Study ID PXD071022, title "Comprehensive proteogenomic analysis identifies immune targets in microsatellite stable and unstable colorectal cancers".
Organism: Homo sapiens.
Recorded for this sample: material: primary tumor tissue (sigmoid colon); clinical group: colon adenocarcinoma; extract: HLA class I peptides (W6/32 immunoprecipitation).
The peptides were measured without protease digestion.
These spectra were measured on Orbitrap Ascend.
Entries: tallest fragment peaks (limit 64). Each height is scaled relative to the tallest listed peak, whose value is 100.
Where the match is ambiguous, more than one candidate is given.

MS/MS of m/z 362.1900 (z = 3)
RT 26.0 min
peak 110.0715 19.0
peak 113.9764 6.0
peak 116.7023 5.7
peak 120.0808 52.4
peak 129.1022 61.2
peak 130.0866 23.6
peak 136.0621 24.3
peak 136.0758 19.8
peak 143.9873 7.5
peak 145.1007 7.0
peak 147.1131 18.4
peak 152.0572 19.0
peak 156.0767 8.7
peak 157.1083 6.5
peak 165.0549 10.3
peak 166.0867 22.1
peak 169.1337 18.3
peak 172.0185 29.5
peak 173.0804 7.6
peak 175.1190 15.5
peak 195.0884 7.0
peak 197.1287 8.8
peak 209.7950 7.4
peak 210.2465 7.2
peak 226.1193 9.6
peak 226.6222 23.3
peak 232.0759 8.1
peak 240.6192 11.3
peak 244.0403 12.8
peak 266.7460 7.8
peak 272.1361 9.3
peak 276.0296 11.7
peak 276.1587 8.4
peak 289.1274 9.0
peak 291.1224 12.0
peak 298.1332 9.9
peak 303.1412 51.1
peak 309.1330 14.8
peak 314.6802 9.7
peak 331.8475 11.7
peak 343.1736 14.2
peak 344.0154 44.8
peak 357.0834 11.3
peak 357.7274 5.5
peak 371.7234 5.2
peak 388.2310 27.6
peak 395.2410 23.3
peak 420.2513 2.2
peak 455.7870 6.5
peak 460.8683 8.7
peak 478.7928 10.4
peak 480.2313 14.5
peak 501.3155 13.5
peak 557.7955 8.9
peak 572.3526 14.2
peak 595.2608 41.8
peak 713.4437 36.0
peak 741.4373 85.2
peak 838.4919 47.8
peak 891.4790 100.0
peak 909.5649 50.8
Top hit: REGHDKPVF (secure, 99%)
PTMs: none; Formula: C48H73N15O14; Calculated monoisotopic mass: 1083.5461 Da; Error: +1.9 ppm; Intensity explained: 16%; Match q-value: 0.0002; Taxon: Homo sapiens; Precursor neutral mass: 1083.548 Da
Peak identities: immonium H (110.0715), immonium F (120.0808), y1 (166.0867), b4²⁺ (240.6192), b5-H2O²⁺ (289.1274), b5²⁺ (298.1332), b3 (343.1736), b4 (480.2313), b5 (595.2608)